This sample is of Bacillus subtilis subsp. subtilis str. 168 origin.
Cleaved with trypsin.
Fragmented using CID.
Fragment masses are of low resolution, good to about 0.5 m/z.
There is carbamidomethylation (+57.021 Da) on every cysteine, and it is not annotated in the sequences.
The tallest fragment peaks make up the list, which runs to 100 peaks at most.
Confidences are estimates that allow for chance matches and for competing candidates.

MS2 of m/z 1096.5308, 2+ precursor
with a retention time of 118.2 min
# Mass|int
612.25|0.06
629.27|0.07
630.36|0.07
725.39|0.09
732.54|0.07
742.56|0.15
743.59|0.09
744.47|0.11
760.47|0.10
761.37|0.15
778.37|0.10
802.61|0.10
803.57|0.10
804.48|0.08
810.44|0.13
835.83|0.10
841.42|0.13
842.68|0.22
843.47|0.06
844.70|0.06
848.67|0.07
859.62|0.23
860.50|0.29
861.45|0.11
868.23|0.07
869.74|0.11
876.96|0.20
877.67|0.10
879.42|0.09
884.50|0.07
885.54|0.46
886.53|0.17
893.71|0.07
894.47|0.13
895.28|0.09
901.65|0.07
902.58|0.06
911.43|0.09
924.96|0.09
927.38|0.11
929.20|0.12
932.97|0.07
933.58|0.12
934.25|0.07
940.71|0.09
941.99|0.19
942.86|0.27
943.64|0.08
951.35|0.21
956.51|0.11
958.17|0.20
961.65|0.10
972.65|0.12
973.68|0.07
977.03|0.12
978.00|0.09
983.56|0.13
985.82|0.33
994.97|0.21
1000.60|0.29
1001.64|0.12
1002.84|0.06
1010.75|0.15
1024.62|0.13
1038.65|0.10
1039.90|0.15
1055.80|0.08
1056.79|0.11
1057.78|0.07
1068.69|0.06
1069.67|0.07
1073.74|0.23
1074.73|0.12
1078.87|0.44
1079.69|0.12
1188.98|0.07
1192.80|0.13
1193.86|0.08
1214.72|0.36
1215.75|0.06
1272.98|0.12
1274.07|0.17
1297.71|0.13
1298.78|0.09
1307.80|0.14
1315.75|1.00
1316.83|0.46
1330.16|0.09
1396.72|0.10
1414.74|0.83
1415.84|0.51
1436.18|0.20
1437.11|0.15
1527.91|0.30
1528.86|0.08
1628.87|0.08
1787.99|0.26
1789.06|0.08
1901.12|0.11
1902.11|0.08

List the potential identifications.
1) STFNNTIVTITDTHGNAISW	99%

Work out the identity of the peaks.
630.36 y6-NH3; 760.47 b7-H2O; 761.37 b7-NH3; 778.37 b7; 859.62 b8-H2O; 860.50 b8-NH3; 861.45 b8-NH3 M+1; 877.67 b8; 885.54 y8; 886.53 y8 M+1; 929.20 y17 2+; 961.65 b9-NH3; 983.56 y9-NH3; 1000.60 y9; 1001.64 y9 M+1; 1073.74 b10-H2O; 1074.73 b10-H2O M+1; 1192.80 b11; 1193.86 b11 M+1; 1214.72 y11; 1215.75 y11 M+1; 1297.71 y12-H2O; 1298.78 y12-H2O M+1; 1307.80 b12; 1315.75 y12; 1316.83 y12 M+1; 1414.74 y13; 1415.84 y13 M+1; 1527.91 y14; 1628.87 y15; 1787.99 b17; 1789.06 b17 M+1; 1901.12 b18; 1902.11 b18 M+1

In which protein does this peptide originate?
Small ribosomal subunit protein uS11 (rpsK, P04969), residues 27 to 46.

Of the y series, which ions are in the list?
y8, y9, y11, y12, y13, y14, y15 and y17.

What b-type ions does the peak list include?
b7, b8, b11, b12, b17 and b18.

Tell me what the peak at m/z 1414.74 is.
mz=1414.74; ion=y13; description=the last 13 residues (VTITDTHGNAISW), charge 1+